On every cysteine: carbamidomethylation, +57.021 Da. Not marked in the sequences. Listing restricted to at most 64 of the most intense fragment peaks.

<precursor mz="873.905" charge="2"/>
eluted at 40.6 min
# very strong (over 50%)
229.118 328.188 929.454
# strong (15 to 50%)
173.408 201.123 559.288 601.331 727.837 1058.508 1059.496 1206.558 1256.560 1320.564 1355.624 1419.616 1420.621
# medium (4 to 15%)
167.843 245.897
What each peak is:
929.454 → y7+
1058.508 → y8+
1320.564 → y10+
1419.616 → y11+
229.118 → b2+
328.188 → b3+
1256.560 → y10-CH4SO+
1355.624 → y11-CH4SO+
201.123 → a2+
1420.621 → y11+ isotope
Best candidate: DLVVDM[+15.9949]EPFFAQ[+0.9840]YR
Est. probability: 80%
Runners-up: something unlisted [20%]

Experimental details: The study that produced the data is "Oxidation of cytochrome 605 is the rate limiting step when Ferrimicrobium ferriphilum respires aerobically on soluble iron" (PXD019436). The sample was sourced from Ferrimicrobium acidiphilum DSM 19497. The sample: strain: DSM 19497; material: cells. The peptides result from digestion with trypsin. Recorded with HCD fragmentation (instrument: Orbitrap Fusion).